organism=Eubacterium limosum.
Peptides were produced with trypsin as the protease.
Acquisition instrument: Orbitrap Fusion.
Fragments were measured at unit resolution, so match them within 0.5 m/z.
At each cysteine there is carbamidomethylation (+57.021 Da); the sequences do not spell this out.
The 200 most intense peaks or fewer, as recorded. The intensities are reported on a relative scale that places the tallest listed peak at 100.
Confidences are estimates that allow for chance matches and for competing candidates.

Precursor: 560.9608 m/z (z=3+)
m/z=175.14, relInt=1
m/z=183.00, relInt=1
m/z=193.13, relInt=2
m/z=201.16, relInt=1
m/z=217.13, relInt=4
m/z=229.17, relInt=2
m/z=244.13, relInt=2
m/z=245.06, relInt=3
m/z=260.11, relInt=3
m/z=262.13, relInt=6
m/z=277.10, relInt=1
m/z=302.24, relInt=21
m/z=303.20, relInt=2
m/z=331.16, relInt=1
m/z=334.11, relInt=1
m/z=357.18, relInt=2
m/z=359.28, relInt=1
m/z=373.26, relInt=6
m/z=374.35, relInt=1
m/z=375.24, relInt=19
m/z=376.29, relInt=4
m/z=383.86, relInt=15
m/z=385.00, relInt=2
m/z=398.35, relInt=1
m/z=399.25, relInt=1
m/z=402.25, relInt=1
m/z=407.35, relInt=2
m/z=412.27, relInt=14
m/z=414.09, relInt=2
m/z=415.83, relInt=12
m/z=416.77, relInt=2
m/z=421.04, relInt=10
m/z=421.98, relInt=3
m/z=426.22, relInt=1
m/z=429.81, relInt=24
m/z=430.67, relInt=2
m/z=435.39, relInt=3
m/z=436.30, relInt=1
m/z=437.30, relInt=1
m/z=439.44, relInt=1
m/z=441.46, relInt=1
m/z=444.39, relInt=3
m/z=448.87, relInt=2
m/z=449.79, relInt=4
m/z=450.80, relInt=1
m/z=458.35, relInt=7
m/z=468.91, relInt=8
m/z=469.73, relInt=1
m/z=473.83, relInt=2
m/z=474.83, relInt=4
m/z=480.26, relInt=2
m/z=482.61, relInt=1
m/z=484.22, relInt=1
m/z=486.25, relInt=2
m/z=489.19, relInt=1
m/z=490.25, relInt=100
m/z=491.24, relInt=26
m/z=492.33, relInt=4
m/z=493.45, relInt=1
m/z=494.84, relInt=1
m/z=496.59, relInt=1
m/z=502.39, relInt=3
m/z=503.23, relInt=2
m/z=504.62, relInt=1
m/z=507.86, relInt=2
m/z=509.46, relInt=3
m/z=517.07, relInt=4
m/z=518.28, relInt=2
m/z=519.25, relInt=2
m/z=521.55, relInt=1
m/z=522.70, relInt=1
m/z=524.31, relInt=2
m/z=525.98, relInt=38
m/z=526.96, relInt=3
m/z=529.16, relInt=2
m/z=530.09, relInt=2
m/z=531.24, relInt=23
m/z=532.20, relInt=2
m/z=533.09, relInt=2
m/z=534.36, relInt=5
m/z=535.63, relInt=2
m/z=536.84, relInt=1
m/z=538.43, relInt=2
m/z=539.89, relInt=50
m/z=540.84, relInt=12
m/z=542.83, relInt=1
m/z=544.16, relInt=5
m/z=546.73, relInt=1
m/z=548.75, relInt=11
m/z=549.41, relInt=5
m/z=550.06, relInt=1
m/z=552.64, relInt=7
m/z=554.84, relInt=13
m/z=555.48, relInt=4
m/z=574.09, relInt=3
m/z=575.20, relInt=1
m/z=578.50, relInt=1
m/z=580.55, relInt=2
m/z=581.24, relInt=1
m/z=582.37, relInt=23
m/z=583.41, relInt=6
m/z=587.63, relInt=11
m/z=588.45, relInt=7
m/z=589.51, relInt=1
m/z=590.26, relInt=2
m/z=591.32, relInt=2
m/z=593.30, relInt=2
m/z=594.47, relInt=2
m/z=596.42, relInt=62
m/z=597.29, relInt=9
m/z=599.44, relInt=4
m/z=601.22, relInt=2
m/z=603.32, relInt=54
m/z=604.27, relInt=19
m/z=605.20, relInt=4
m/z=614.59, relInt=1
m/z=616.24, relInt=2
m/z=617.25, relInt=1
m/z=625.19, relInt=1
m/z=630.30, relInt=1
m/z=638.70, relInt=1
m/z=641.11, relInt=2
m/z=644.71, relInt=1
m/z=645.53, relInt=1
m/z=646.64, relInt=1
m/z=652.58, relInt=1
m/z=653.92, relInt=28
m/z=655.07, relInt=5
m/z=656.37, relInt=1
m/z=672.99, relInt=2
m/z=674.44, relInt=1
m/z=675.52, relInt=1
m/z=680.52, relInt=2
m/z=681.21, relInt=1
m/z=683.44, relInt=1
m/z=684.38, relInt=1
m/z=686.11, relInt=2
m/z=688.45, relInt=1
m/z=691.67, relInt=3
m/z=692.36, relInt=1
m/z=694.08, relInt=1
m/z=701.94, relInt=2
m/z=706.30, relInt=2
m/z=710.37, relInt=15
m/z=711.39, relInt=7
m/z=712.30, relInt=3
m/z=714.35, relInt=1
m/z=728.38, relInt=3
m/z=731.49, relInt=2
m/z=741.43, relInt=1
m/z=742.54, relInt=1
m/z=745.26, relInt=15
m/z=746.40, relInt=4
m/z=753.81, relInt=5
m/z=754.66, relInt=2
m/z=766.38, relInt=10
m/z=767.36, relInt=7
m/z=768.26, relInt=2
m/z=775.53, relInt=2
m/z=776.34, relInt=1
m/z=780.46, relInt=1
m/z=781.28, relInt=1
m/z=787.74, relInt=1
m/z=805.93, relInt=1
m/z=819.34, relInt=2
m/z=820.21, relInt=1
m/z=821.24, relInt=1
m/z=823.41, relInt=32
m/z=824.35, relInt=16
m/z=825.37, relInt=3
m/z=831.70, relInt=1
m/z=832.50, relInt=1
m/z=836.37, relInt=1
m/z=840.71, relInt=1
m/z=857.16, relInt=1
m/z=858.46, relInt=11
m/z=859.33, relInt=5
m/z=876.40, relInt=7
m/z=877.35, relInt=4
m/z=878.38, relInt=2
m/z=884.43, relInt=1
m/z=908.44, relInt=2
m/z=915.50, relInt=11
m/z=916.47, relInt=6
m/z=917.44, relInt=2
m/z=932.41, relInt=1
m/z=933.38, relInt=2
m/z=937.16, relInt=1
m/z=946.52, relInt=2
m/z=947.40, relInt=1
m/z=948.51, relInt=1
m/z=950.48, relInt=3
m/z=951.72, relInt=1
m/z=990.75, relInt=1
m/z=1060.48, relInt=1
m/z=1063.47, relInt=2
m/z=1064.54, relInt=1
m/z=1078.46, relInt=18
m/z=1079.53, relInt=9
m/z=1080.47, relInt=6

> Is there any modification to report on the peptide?
No, none to report.

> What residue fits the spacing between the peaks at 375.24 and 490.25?
Observed 115.01, residue mass 115.03, matched to aspartate (D).

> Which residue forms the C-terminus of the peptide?
R, that is, arginine.

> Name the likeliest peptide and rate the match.
1) MKIENELGYIDISR - 0.99

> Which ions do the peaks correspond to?
262.13	y2
375.24	y3
490.25	y4
603.32	y5
302.24	y5^2+
766.38	y6
383.86	y6^2+
823.41	y7
412.27	y7^2+
468.91	y8^2+
590.26	y10^2+
775.53	y13^2+
260.11	b2
502.39	b4
745.26	b6
858.46	b7
429.81	b7^2+
915.50	b8
458.35	b8^2+
1078.46	b9
539.89	b9^2+
596.42	b10^2+
653.92	b11^2+
710.37	b12^2+
753.81	b13^2+
245.06	y2-17
531.24	b9-17^2+ or b9-18^2+
376.29	y3 isotope
491.24	y4 isotope
604.27	y5 isotope
746.40	b6 isotope
824.35	y7 isotope
859.33	b7 isotope
916.47	b8 isotope
1079.53	b9 isotope

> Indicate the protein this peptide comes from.
Alkaline-shock protein (B2M23_10070, A0AAC9W3B1), residues 1 to 14.

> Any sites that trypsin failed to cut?
Cleavage was missed after K2, for a total of 1.

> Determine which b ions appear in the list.
b2, b4, b6, b7, b8, b9, b10, b11, b12 and b13.

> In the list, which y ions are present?
y2, y3, y4, y5, y6, y7, y8, y10 and y13.